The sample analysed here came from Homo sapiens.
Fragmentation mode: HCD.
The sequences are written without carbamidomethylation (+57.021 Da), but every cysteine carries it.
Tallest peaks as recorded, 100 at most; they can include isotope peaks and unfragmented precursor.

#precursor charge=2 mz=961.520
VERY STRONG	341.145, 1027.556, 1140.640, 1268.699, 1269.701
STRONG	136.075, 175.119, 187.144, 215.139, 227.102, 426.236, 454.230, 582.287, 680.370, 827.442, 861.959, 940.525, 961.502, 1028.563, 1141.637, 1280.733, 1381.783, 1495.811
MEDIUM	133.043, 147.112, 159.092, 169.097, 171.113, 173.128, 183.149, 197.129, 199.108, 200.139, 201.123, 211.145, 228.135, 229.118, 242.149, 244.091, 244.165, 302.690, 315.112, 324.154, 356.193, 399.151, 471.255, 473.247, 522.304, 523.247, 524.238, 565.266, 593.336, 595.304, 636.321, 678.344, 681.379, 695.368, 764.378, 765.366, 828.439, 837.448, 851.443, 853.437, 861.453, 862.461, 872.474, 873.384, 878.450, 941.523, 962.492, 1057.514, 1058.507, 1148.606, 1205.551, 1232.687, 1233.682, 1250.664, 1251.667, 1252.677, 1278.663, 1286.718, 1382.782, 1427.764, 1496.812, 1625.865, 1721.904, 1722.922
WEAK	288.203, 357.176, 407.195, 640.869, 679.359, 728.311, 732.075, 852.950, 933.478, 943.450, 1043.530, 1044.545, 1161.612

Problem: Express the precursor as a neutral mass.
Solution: 1921.025 Da, i.e. (m/z − 1.00728) × 2.

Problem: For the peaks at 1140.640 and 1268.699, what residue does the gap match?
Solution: The spacing of 128.059 matches glutamine (Q), whose residue mass is 128.059.

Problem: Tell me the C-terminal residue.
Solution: Arginine, symbol R.

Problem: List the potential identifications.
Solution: SLPENIQLSLFSASFLR
Chance of being right: 0.99
Lower-ranked matches: none

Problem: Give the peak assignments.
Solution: 175.119: y1 +R | 288.203: y2 +L | 522.304: y4 +SF | 593.336: y5 +A | 680.370: y6 +S | 827.442: y7 +F | 940.525: y8 +L | 1027.556: y9 +S | 1140.640: y10 +L | 1268.699: y11 +Q | 1381.783: y12 +I | 201.123: b2 +SL | 1251.667: y11-NH3 | 852.950: y15-NH3 2+ | 523.247: b5-H2O | 524.238: b5-NH3 | 173.128: a2 | 183.149: LP-CO internal | 199.108: PE-CO internal | 200.139: NI-CO internal | 211.145: LP internal | 227.102: PE internal | 228.135: NI internal | 242.149: IQ internal | 244.091: EN internal | 341.145: PEN internal | 356.193: NIQ internal | 357.176: ENI internal | 454.230: LPEN internal | 582.287: PENIQ internal | 695.368: PENIQL internal | 681.379: y6 M+1 | 828.439: y7 M+1 | 941.523: y8 M+1 | 1028.563: y9 M+1 | 1141.637: y10 M+1 | 1252.677: y11-NH3 M+1 | 1269.701: y11 M+1 | 1382.782: y12 M+1

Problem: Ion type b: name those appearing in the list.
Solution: b2.

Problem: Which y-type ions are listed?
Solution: y1, y2, y4, y5, y6, y7, y8, y9, y10, y11 and y12.

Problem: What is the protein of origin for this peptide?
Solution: FAD-dependent oxidoreductase domain-containing protein 1 (FOXRED1, Q96CU9), residues 120 to 136.

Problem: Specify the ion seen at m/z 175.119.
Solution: m/z 175.119 is labelled y1, which refers to the last residue (R), charge 1+.